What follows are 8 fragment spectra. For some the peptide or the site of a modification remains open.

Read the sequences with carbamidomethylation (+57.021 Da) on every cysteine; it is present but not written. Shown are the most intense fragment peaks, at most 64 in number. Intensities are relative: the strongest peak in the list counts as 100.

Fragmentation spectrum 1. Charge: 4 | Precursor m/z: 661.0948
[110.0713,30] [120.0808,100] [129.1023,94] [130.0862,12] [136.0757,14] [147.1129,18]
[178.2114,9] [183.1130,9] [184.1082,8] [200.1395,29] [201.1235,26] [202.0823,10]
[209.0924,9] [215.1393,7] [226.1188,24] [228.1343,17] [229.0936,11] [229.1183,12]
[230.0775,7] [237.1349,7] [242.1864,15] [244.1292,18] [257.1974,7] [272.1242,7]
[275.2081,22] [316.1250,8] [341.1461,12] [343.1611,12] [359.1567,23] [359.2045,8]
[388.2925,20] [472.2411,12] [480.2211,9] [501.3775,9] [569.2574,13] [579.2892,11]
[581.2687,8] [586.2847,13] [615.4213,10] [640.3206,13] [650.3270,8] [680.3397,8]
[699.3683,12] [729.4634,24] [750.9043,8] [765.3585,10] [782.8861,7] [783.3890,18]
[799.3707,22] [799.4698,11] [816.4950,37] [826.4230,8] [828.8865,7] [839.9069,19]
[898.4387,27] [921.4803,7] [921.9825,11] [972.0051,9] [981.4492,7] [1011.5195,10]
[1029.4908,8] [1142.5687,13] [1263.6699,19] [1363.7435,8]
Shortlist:
1. DKDLNLTNN(deam)LHVADNFSNNILKK (0.55)
2. DKDLNLTN(deam)NLHVADNFSNNILKK (0.45)
Peak assignments for the first candidate:
y1+: 147.1129
y2+: 275.2081
y3+: 388.2925
y4+: 501.3775
y5+: 615.4213
y6+: 729.4634
y7+: 816.4950
y11+: 1263.6699
y16++: 921.4803
y17++: 972.0051
b2+: 244.1292
b3+: 359.1567
b4+: 472.2411
b5+: 586.2847
b6+: 699.3683
b9+: 1029.4908
b10+: 1142.5687
b11++: 640.3206
b14++: 782.8861
b15++: 839.9069
y1-H2O+: 129.1023
y1-NH3+: 130.0862
y2-H2O+: 257.1974
y7-NH3+: 799.4698
b2-H2O+: 226.1188
b3-H2O+: 341.1461
b5-NH3+: 569.2574
b7-NH3+: 783.3890
int(LN-CO): 200.1395
int(DL-CO): 201.1235
int(SN): 202.0823
int(LT): 215.1393
int(LN): 228.1343
int(NN): 229.0936
int(DL): 229.1183
int(NN(deam)): 230.0775
int(HV): 237.1349
int(LK): 242.1864
int(SNN): 316.1250
int(DLN): 343.1611
int(NN(deam)LH): 480.2211
immonium H: 110.0713
immonium F: 120.0808
y16++ isotope: 921.9825

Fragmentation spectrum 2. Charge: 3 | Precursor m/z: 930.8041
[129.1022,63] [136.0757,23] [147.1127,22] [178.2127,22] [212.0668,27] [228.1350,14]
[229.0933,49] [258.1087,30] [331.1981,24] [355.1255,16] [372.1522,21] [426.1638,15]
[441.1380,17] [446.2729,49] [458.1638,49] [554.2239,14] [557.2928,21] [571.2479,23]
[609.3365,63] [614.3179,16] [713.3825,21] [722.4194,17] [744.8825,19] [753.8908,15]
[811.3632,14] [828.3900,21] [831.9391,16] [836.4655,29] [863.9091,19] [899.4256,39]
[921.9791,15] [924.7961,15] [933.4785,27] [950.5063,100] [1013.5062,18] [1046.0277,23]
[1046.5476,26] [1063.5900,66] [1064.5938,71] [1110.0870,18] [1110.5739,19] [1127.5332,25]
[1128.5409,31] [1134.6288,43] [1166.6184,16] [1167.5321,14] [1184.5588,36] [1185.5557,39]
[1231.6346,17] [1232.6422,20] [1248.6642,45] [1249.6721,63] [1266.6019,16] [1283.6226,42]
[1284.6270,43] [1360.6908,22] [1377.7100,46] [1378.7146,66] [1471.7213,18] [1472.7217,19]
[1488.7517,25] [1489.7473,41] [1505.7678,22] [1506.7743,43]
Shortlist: no confident match

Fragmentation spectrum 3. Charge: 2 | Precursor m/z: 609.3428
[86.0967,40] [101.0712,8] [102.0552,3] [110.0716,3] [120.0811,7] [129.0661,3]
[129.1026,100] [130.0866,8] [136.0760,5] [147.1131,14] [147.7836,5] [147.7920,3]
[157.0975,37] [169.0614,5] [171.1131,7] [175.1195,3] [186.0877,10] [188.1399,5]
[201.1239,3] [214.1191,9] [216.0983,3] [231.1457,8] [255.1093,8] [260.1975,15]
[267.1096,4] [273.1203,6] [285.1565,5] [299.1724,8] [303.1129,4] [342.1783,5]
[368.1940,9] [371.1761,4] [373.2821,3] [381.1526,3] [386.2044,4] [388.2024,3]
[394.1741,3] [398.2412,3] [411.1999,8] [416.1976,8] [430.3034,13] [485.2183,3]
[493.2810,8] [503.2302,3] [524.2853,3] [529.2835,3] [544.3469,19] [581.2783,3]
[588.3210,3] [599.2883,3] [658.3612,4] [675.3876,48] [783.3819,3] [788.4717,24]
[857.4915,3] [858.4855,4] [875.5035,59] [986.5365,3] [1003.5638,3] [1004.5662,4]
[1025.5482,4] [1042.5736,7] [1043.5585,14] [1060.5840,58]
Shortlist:
1. (ac)-IGQSIMNGIIK as its M+2 isotope (0.90)
Stretches of unproven order: none
Peak assignments:
y1+: 147.1131
y2+: 260.1975
y3+: 373.2821
y4+: 430.3034
y5+: 544.3469
y6+: 675.3876
y7+: 788.4717
y8+: 875.5035
y9+: 1003.5638
y10+: 1060.5840
y1-H2O+: 129.1026
y1-NH3+: 130.0866
y6-NH3+: 658.3612
y8-H2O+: 857.4915
y8-NH3+: 858.4855
y9-NH3+: 986.5365
y9-H2O++: 493.2810
y10-H2O+: 1042.5736
y10-NH3+: 1043.5585
int(GI): 171.1131
int(GQ): 186.0877
int(SI): 201.1239
int(QS): 216.0983
int(GQS-H2O): 255.1093
int(GQS): 273.1203
int(NGI): 285.1565
int(MNG): 303.1129
int(GQSI): 386.2044
int(NGII): 398.2412
int(IMNG): 416.1976
immonium L/I: 86.0967
immonium Q: 101.0712
y9+ isotope: 1004.5662

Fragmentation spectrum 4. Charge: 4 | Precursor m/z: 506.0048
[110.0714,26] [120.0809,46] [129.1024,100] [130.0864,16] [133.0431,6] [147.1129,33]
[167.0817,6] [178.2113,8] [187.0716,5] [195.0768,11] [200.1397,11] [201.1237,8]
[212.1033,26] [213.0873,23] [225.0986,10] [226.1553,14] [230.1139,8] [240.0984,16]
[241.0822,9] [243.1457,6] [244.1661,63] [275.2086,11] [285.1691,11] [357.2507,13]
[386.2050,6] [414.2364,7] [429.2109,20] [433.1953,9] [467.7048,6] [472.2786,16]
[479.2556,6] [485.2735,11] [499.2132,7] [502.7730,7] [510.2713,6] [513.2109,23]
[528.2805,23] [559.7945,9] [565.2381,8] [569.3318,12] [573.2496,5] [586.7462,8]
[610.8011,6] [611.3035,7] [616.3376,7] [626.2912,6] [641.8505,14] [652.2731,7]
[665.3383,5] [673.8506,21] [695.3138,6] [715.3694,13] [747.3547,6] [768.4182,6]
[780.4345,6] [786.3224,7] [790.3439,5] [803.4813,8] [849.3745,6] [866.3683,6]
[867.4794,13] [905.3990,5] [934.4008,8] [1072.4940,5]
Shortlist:
1. (ac)-AKGEVM(ox)DLNHGQM(ox)FLKK as its M+1 isotope (0.99)
Stretches of unproven order: A1-M6, G11-L15
Peak assignments:
y1+: 147.1129
y2+: 275.2086
y7+: 867.4794
y8++: 502.7730
y9++: 559.7945
y10++: 616.3376
y11++: 673.8506
y1-H2O+: 129.1024
y1-NH3+: 130.0864
y7-CH4SO+: 803.4813
y11-CH4SO++: 641.8505
y11-NH3++: 665.3383
int(KGEV): 414.2364
immonium H: 110.0714
immonium F: 120.0809

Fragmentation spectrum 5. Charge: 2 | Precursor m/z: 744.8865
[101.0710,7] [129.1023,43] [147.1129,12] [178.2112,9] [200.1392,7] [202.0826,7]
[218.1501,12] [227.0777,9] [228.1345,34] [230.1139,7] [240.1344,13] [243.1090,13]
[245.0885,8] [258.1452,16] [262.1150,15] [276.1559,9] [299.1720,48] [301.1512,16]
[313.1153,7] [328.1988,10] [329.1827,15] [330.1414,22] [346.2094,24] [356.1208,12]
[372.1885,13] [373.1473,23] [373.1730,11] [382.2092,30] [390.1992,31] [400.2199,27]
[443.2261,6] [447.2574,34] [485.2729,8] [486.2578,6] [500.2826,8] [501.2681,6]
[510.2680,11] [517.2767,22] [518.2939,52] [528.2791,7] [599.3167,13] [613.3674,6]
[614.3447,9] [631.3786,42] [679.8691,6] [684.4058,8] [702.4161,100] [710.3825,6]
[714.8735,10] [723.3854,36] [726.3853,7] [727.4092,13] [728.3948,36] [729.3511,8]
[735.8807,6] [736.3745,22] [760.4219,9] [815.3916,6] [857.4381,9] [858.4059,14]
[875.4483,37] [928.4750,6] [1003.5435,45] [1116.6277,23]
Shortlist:
1. (ac)-SN(deam)QLKDEIKNEK (0.95)
Stretches of unproven order: S1-Q3
Peak assignments:
y1+: 147.1129
y2+: 276.1559
y3+: 390.1992
y4+: 518.2939
y5+: 631.3786
y6+: 760.4219
y7+: 875.4483
y8+: 1003.5435
y9+: 1116.6277
y1-H2O+: 129.1023
y2-H2O+: 258.1452
y3-H2O+: 372.1885
y3-NH3+: 373.1730
y4-H2O+: 500.2826
y4-NH3+: 501.2681
y5-H2O+: 613.3674
y7-H2O+: 857.4381
precursor-H2O++: 735.8807
precursor-NH3++: 736.3745
int(N(deam)QLK): 485.2729
int(LKDE): 486.2578
immonium Q: 101.0710

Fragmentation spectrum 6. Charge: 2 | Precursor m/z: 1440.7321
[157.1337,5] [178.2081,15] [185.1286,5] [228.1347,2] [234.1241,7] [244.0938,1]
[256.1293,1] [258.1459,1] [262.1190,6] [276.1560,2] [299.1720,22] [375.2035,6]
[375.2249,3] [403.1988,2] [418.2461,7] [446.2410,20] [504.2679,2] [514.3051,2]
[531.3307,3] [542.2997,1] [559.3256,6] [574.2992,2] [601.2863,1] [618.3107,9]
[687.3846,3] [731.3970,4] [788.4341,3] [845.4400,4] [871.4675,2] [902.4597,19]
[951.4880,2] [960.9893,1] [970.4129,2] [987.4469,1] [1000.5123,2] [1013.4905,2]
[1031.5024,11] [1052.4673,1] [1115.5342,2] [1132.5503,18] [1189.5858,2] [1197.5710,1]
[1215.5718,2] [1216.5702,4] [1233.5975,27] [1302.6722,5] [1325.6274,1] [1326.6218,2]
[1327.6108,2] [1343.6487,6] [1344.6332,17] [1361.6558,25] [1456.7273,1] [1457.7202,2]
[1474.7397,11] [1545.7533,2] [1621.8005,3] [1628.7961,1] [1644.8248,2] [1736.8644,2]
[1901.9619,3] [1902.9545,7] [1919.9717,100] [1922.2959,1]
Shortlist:
1. SQASRNTSKAINFIQTTEGNLNEVEK as its M+1 isotope (0.90)
Stretches of unproven order: S1-K9, A10-N12, T17-E18, E25-K26
Peak assignments:
y2+: 276.1560
y3+: 375.2249
y4+: 504.2679
y5+: 618.3107
y6+: 731.3970
y7+: 845.4400
y8+: 902.4597
y10+: 1132.5503
y11+: 1233.5975
y12+: 1361.6558
y13+: 1474.7397
y14+: 1621.8005
y17+: 1919.9717
y2-H2O+: 258.1459
y5-NH3+: 601.2863
y10-NH3+: 1115.5342
y11-NH3+: 1216.5702
y12-H2O+: 1343.6487
y12-NH3+: 1344.6332
y13-H2O+: 1456.7273
y13-NH3+: 1457.7202
y17-H2O+: 1901.9619
y17-NH3+: 1902.9545
y17-H2O++: 951.4880
int(AI-CO): 157.1337
int(AI): 185.1286
int(IN): 228.1347
int(NF-CO): 234.1241
int(NE): 244.0938
int(NF): 262.1190
int(AIN): 299.1720
int(INF): 375.2035
int(AINF): 446.2410

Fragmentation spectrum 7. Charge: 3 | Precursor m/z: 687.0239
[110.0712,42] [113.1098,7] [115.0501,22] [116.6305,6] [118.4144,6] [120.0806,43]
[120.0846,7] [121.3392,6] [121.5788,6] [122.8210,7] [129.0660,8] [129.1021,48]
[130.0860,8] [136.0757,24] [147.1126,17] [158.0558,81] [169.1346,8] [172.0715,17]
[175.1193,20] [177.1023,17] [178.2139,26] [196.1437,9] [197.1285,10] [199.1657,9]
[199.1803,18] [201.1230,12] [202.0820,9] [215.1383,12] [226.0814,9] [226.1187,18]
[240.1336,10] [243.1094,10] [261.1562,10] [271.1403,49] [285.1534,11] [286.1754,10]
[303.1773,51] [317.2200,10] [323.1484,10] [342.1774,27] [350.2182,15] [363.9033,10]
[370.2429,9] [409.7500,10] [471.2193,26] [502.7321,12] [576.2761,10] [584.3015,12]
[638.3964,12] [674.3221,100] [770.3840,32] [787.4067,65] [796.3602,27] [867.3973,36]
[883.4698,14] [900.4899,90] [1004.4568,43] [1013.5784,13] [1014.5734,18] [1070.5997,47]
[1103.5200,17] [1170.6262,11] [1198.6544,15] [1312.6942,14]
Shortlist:
1. (ac)-N(deam)IAELYNQGILISNSGGPR (0.98)
Stretches of unproven order: N1-L5, S13-P18
Peak assignments:
y1+: 175.1193
y7+: 674.3221
y8+: 787.4067
y9+: 900.4899
y10+: 1013.5784
y11+: 1070.5997
y12+: 1198.6544
y13+: 1312.6942
b5+: 584.3015
y8-NH3+: 770.3840
y9-NH3+: 883.4698
int(SGG): 202.0820
immonium Y: 136.0757

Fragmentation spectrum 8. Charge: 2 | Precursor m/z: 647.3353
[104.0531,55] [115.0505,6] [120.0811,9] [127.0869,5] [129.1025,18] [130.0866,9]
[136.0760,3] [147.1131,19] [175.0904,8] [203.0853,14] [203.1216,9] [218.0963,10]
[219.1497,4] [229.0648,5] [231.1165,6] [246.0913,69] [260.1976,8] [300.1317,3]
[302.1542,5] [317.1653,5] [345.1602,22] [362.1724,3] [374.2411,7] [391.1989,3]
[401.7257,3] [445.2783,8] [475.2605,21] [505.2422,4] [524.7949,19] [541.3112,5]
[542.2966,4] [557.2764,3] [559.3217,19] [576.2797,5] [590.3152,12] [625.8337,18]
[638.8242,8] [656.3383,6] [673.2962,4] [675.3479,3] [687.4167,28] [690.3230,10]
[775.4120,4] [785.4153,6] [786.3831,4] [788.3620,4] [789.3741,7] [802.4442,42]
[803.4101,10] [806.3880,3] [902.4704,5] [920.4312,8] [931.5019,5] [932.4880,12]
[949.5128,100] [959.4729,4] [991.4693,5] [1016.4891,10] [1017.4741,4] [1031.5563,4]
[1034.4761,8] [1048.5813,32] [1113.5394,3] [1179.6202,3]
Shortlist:
1. (ac)-AMVFDKNANIK as its M+1 isotope (0.90)
Stretches of unproven order: none
Peak assignments:
y1+: 147.1131
y2+: 260.1976
y3+: 374.2411
y4+: 445.2783
y5+: 559.3217
y6+: 687.4167
y7+: 802.4442
y7++: 401.7257
y8+: 949.5128
y8++: 475.2605
y9+: 1048.5813
y9++: 524.7949
y10+: 1179.6202
y10++: 590.3152
y1-H2O+: 129.1025
y1-NH3+: 130.0866
y5-NH3+: 542.2966
y7-NH3+: 785.4153
y8-H2O+: 931.5019
y8-NH3+: 932.4880
y9-NH3+: 1031.5563
int(MV-CO): 203.1216
int(MV): 231.1165
int(NAN): 300.1317
int(VFD): 362.1724
int(FDK): 391.1989
int(FDKN): 505.2422
immonium M: 104.0531
immonium F: 120.0811

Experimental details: Organism: Borreliella burgdorferi.